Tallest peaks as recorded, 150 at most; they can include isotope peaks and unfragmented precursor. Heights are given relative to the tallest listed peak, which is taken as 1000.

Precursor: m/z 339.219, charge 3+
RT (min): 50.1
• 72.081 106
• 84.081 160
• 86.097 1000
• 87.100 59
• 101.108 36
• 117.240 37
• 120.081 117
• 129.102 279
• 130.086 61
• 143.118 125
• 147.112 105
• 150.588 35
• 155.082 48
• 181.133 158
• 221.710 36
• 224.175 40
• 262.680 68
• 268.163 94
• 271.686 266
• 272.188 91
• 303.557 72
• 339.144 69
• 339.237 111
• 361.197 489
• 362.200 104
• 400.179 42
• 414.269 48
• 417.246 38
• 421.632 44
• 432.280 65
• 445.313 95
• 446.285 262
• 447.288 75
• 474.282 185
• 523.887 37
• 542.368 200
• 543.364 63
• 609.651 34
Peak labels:
- 86.097: Imm-L/I
- 361.197: b3
- 129.102: y1-H2O
- 271.686: y5++
- 446.285: a4
- 542.368: y5
- 474.282: b4
- 84.081: Imm-K-NH3
- 120.081: Imm-F
- 147.112: y1
- 362.200: b3 iso1
- 445.313: y4
- 268.163: int. GIP
- 272.188: y5++ iso1
- 447.288: a4 iso1
- 130.086: y1-NH3
- 87.100: Imm-L/I iso1
- 155.082: int. PG
- 101.108: Imm-K
Top hit: RFGIPGLKK
Confidence in the match: high
Other contenders: nothing close
Modifications: none
Molecular formula: C48H82N14O10
Calculated mass: 1014.6338 Da
Share of listed intensity explained: 75%
Backbone bonds with an ion: 4 of 8
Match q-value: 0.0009
Taxon: Bos taurus
Measured neutral mass: 1014.635 Da

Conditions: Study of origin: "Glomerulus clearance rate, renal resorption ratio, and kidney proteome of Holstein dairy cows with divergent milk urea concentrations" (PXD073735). In terms of species, the sample is from Bos taurus. Digestion of the proteins employed trypsin. Acquired on Q Exactive HF.